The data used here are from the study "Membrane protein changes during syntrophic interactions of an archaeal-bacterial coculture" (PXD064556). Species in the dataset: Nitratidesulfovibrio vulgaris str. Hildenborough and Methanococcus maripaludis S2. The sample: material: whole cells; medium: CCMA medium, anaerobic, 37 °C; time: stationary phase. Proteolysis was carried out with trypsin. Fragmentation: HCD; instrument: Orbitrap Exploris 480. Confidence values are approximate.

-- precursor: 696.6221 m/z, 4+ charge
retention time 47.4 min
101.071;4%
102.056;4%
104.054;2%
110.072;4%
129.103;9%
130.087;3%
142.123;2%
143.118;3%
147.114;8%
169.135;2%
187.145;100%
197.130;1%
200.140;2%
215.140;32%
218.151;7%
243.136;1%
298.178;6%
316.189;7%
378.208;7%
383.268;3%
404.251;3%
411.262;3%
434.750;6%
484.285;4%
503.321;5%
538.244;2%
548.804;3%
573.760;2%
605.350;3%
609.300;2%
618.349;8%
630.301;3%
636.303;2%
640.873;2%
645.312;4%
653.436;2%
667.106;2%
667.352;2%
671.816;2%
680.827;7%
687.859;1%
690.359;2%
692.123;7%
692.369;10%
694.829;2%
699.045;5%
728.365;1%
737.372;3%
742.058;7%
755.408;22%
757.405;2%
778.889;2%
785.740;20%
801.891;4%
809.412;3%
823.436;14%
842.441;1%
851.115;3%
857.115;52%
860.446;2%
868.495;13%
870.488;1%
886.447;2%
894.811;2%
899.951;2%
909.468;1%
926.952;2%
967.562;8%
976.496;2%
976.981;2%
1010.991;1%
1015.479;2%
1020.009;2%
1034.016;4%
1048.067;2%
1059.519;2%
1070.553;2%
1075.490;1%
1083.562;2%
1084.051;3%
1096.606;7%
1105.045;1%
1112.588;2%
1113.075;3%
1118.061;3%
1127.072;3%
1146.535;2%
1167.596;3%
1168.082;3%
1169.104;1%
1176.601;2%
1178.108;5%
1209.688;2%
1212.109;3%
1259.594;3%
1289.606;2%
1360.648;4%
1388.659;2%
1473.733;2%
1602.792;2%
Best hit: TLTLMEGIREETEALEVLHDVSVAK
Conf.: almost certain, 99%
Competing matches: none close
Modifications: none | Matched intensity: 77% | Bond coverage: 18 of 24 | Source protein: Aspartokinase (DVU_1913, Q72AS8) | Organism: Nitratidesulfovibrio vulgaris | Neutral mass: 2782.459 Da | Residues the ladder does not order: G7-T12, S22-V23
Marked peaks: 102.06 -> immonium E, 104.05 -> immonium M, 110.07 -> immonium H, 129.10 -> y1-H2O, 130.09 -> y1-NH3, 147.11 -> y1, 187.15 -> a2, 197.13 -> b2-H2O, 200.14 -> y2-H2O, 215.14 -> b2, 218.15 -> y2, 243.14 -> internal LE, 298.18 -> b3-H2O, 316.19 -> b3, 378.21 -> y7 2+, 404.25 -> y4, 411.26 -> b4-H2O, 434.75 -> y8 2+, 484.29 -> y9 2+, 503.32 -> y5, 548.80 -> y10 2+, 605.35 -> y11 2+, 618.35 -> y6, 640.87 -> y12 2+, 687.86 -> b12 2+, 692.12 -> parent-H2O 4+, 692.37 -> parent-NH3 4+, 699.05 -> y19 3+, 728.37 -> b7-H2O, 742.06 -> y20 3+, 755.41 -> y7, 778.89 -> b14-H2O 2+, 785.74 -> y21 3+, 823.44 -> y22 3+, 857.12 -> y23 3+, 868.50 -> y8, 894.81 -> y24 3+, 899.95 -> b16-H2O 2+, 967.56 -> y9, 1048.07 -> y19 2+, 1083.56 -> b19 2+, 1096.61 -> y10, 1112.59 -> y20 2+, 1169.10 -> y21-H2O 2+, 1178.11 -> y21 2+, 1209.69 -> y11